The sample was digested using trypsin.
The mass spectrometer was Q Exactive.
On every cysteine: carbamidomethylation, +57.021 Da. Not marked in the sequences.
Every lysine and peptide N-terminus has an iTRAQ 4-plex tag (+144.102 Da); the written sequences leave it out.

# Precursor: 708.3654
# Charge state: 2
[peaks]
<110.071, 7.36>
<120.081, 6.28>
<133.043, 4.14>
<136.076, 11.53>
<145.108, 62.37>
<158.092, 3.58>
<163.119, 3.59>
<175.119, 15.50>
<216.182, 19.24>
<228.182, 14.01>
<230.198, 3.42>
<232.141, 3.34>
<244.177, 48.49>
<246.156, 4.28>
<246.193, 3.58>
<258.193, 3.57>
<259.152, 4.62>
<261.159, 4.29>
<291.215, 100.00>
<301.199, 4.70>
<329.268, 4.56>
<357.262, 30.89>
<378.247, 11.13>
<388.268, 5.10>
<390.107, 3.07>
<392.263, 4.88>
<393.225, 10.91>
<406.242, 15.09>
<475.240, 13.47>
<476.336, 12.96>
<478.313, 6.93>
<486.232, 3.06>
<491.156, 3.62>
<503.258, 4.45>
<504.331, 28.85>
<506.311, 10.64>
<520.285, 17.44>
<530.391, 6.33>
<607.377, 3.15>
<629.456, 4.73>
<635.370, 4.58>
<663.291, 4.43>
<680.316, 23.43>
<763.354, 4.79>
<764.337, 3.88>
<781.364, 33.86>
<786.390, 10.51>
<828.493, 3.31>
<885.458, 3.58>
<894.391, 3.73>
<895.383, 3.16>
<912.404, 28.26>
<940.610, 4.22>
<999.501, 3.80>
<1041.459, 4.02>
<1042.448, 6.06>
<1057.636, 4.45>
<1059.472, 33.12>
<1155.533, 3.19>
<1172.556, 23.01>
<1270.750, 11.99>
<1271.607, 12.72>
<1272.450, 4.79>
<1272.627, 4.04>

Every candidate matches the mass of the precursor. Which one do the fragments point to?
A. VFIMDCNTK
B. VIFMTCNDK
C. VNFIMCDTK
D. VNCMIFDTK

Answer: B

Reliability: firm
Interpreted peaks: y1 = 291.215, tag ion = 145.108, b1 = 244.177, y5 = 781.364, y7 = 1059.472, b2 = 357.262, b3 = 504.331, y6 = 912.404, y4 = 680.316, y8 = 1172.556, a1 = 216.182, y3 = 520.285, y2 = 406.242, a3 = 476.336, imm F = 120.081, y7-NH3 = 1042.448, y5-H2O = 763.354, b4 = 635.370, a2 = 329.268, y3-NH3 = 503.258, y4-NH3 = 663.291, int IF = 261.159, imm C(cam) = 133.043, y7-H2O = 1041.459, y5-NH3 = 764.337, y6-H2O = 894.391, int TCND = 491.156, y8-NH3 = 1155.533, y6-NH3 = 895.383, a4 = 607.377, int CND = 390.107